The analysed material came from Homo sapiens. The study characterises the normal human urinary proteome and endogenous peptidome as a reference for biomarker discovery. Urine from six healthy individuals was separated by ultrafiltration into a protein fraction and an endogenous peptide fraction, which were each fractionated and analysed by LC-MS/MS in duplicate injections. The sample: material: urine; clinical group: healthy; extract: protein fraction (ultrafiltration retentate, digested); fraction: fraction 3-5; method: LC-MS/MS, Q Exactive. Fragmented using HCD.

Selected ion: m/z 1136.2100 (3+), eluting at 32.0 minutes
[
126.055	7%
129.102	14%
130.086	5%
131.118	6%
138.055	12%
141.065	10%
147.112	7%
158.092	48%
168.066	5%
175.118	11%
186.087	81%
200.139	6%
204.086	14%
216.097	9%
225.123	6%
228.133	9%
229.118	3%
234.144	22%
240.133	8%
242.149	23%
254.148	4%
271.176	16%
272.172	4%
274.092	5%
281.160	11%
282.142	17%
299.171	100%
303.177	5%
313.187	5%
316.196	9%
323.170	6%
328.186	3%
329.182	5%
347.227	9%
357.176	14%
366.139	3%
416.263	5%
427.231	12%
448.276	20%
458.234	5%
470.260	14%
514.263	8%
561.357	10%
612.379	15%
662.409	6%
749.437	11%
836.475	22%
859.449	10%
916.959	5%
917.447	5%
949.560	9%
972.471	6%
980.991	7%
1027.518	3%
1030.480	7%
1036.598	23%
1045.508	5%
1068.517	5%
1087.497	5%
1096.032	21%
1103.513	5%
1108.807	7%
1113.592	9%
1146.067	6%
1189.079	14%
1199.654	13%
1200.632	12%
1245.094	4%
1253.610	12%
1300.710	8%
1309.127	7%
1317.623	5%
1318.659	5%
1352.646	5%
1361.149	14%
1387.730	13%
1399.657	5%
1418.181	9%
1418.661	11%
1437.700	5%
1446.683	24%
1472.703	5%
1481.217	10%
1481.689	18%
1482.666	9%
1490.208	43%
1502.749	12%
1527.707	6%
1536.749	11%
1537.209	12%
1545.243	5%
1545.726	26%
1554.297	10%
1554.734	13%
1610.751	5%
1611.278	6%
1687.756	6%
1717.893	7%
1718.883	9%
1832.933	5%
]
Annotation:
147.11 → y1 +K
234.14 → y2 +S
347.23 → y3 +L
448.28 → y4 +T
561.36 → y5 +L
662.41 → y6 +T
749.44 → y7 +S
836.48 → y8 +S
949.56 → y9 +L
1036.60 → y10 +S
1199.65 → y11 +Y
1300.71 → y12 +T
1387.73 → y13 +S
1502.75 → y14 +D
1717.89 → y16 +SK
859.45 → y16(2+)
1832.93 → y17 +D
916.96 → y17(2+)
980.99 → y18(2+) +Q
1045.51 → y19(2+) +E
1096.03 → y20(2+) +T
1189.08 → y22(2+) +SV
1253.61 → y23(2+) +E
1317.62 → y24(2+) +Q
1361.15 → y25(2+) +S
1418.18 → y26(2+) +N
1446.68 → y27(2+) +G
1490.21 → y28(2+) +S
1610.75 → y30(2+) +LQ
186.09 → b2 +NA
299.17 → b3 +L
427.23 → b4 +Q
514.26 → b5 +S
129.10 → y1-18
130.09 → y1-17
972.47 → y18-17(2+)
1245.09 → y23-17(2+)
1309.13 → y24-17(2+)
1352.65 → y25-17(2+)
1437.70 → y27-18(2+)
1481.22 → y28-18(2+)
1481.69 → y28-17(2+)
1545.24 → y29-18(2+)
1545.73 → y29-17(2+)
281.16 → b3-18
282.14 → b3-17
158.09 → a2
271.18 → a3
216.10 → internal-QS
242.15 → internal-LQ
313.19 → internal-ALQ
329.18 → internal-LQS
1718.88 → y16 13C
Proposed sequence: NALQSGNSQESVTEQDSKDSTYSLSSTLTLSK selected as M+1 (0.90)
PTMs: none
Molecular formula: C139H229N39O60
Explained intensity: 70%
Cleavages seen: 28 of 31
Order not shown by the fragments: N1-A2, S11-V12, S17-K18